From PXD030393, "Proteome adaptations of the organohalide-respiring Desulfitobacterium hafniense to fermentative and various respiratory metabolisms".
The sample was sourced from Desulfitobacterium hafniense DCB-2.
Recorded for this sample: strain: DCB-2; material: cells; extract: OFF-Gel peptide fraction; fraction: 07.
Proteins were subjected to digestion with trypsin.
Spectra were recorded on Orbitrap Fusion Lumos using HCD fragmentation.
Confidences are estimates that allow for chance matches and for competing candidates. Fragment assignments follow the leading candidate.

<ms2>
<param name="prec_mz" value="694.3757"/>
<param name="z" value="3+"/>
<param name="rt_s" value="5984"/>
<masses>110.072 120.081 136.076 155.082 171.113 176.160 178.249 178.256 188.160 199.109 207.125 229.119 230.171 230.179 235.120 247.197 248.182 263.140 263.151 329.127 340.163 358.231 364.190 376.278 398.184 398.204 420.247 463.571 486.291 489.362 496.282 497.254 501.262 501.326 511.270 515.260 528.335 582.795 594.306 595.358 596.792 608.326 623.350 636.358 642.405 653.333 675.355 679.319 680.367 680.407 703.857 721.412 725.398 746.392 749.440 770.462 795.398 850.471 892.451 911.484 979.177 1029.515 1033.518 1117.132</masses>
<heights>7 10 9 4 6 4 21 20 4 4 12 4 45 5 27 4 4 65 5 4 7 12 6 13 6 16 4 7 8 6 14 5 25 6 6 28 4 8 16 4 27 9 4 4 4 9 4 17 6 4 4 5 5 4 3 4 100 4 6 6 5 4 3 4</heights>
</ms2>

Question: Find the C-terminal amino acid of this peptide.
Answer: Phenylalanine (F).

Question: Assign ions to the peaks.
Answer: 263.14 is y2, 364.19 is y3, 358.23 is b1, 486.29 is b2, 623.35 is b3, 680.37 is b4, 795.40 is b5, 398.20 is b5++, 892.45 is b6, 1029.52 is b7, 515.26 is b7++, 596.79 is b8++, 653.33 is b9++, 703.86 is b10++, 850.47 is b13-H2O++, 595.36 is a3, 171.11 is int TP-CO, 199.11 is int TP, 207.13 is int PH-CO, 235.12 is int PH, 398.18 is int PHY, 511.27 is int PHYL, 725.40 is int PHYLTI, 110.07 is immonium H, 120.08 is immonium F, 136.08 is immonium Y, 230.17 is tag ion

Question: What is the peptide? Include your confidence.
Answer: (+229.16)-QQHGDPHYLTIVVTPF
Conf.: high, 99%